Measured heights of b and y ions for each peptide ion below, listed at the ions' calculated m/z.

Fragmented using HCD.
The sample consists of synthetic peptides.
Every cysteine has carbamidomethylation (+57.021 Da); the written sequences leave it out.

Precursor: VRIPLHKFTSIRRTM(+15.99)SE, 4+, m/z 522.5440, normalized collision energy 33
mz:148.060; height:55.9; ann:y_1
mz:233.660; height:4.5; ann:b_4^2
mz:235.092; height:4.7; ann:y_2
mz:256.177; height:6.0; ann:b_2
mz:358.732; height:23.8; ann:b_6^2
mz:369.261; height:29.8; ann:b_3
mz:415.208; height:2.7; ann:y_10^3
mz:422.779; height:52.1; ann:b_7^2
mz:457.906; height:9.1; ann:y_11^3
mz:496.314; height:6.4; ann:b_8^2
mz:503.593; height:37.2; ann:y_12^3
mz:548.774; height:10.7; ann:y_9^2
mz:573.638; height:4.4; ann:y_14^3
mz:579.398; height:100.0; ann:b_5
mz:611.333; height:2.4; ann:y_15^3
mz:622.309; height:83.6; ann:y_10^2
mz:663.367; height:3.7; ann:y_16^3
mz:686.356; height:93.1; ann:y_11^2
mz:716.457; height:20.1; ann:b_6
mz:754.886; height:20.1; ann:y_12^2
mz:811.428; height:3.1; ann:y_13^2

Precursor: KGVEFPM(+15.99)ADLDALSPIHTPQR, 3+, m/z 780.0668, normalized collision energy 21
mz:175.119; height:15.0; ann:y_1
mz:285.192; height:8.3; ann:b_3
mz:319.672; height:11.3; ann:y_5^2
mz:400.230; height:31.5; ann:y_3
mz:414.235; height:16.6; ann:b_4
mz:424.741; height:75.5; ann:y_7^2
mz:468.257; height:58.5; ann:y_8^2
mz:496.231; height:6.7; ann:b_9^2
mz:501.278; height:30.0; ann:y_4
mz:524.799; height:11.4; ann:y_9^2
mz:552.773; height:4.6; ann:b_10^2
mz:560.317; height:50.3; ann:y_10^2
mz:561.303; height:45.1; ann:b_5
mz:610.287; height:31.0; ann:b_11^2
mz:617.831; height:7.4; ann:y_11^2
mz:638.337; height:22.0; ann:y_5
mz:645.805; height:59.7; ann:b_12^2
mz:674.373; height:29.4; ann:y_12^2
mz:702.347; height:41.6; ann:b_13^2
mz:731.886; height:6.6; ann:y_13^2
mz:745.863; height:47.3; ann:b_14^2
mz:751.421; height:9.9; ann:y_6
mz:805.391; height:7.2; ann:b_7
mz:848.474; height:100.0; ann:y_7
mz:876.428; height:5.1; ann:b_8
mz:889.449; height:34.8; ann:y_16^2
mz:919.461; height:25.2; ann:b_17^2
mz:935.506; height:56.2; ann:y_8
mz:962.983; height:18.3; ann:y_17^2
mz:969.985; height:25.1; ann:b_18^2
mz:991.455; height:25.0; ann:b_9
mz:1027.504; height:10.7; ann:y_18^2
mz:1048.590; height:15.1; ann:y_9
mz:1082.541; height:9.5; ann:b_20^2
mz:1105.549; height:33.2; ann:y_20^2
mz:1219.566; height:19.0; ann:b_11
mz:1234.654; height:6.5; ann:y_11
mz:1290.604; height:22.2; ann:b_12
mz:1403.688; height:13.5; ann:b_13
mz:1490.720; height:10.0; ann:b_14

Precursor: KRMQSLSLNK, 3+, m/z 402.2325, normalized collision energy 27
mz:147.113; height:25.3; ann:y_1
mz:208.626; height:3.3; ann:b_3^2
mz:231.140; height:5.5; ann:y_4^2
mz:261.156; height:29.7; ann:y_2
mz:272.655; height:2.8; ann:b_4^2
mz:285.203; height:2.3; ann:b_2
mz:287.682; height:3.3; ann:y_5^2
mz:316.171; height:3.9; ann:b_5^2
mz:331.198; height:1.5; ann:y_6^2
mz:372.713; height:9.5; ann:b_6^2
mz:374.240; height:14.8; ann:y_3
mz:416.229; height:16.8; ann:b_7^2
mz:460.747; height:2.1; ann:y_8^2
mz:461.272; height:100.0; ann:y_4
mz:472.771; height:12.1; ann:b_8^2
mz:529.792; height:16.5; ann:b_9^2
mz:538.798; height:31.3; ann:y_9^2
mz:544.302; height:8.4; ann:b_4
mz:574.356; height:18.7; ann:y_5
mz:631.334; height:7.3; ann:b_5
mz:661.388; height:18.6; ann:y_6
mz:744.419; height:5.0; ann:b_6
mz:789.446; height:1.4; ann:y_7
mz:831.451; height:5.9; ann:b_7
mz:944.535; height:3.5; ann:b_8

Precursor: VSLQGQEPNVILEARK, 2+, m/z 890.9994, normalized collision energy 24
mz:147.113; height:3.0; ann:y_1
mz:187.108; height:5.0; ann:b_2
mz:300.192; height:3.8; ann:b_3
mz:303.214; height:6.7; ann:y_2
mz:374.251; height:15.3; ann:y_3
mz:428.250; height:14.2; ann:b_4
mz:485.272; height:5.3; ann:b_5
mz:503.294; height:17.1; ann:y_4
mz:520.317; height:1.9; ann:y_9^2
mz:613.330; height:8.6; ann:b_6
mz:616.378; height:22.9; ann:y_5
mz:677.378; height:21.6; ann:y_12^2
mz:729.462; height:21.0; ann:y_6
mz:741.407; height:35.0; ann:y_13^2
mz:742.373; height:29.7; ann:b_7
mz:797.949; height:54.1; ann:y_14^2
mz:817.947; height:7.7; ann:b_15^2
mz:828.530; height:4.5; ann:y_7
mz:839.426; height:1.9; ann:b_8
mz:841.465; height:29.5; ann:y_15^2
mz:942.573; height:3.3; ann:y_8
mz:953.469; height:2.4; ann:b_9
mz:1039.626; height:100.0; ann:y_9
mz:1052.537; height:9.2; ann:b_10
mz:1165.621; height:7.3; ann:b_11
mz:1168.668; height:37.3; ann:y_10
mz:1278.705; height:4.8; ann:b_12
mz:1296.727; height:13.0; ann:y_11
mz:1353.749; height:42.7; ann:y_12
mz:1407.748; height:4.6; ann:b_13
mz:1481.807; height:7.0; ann:y_13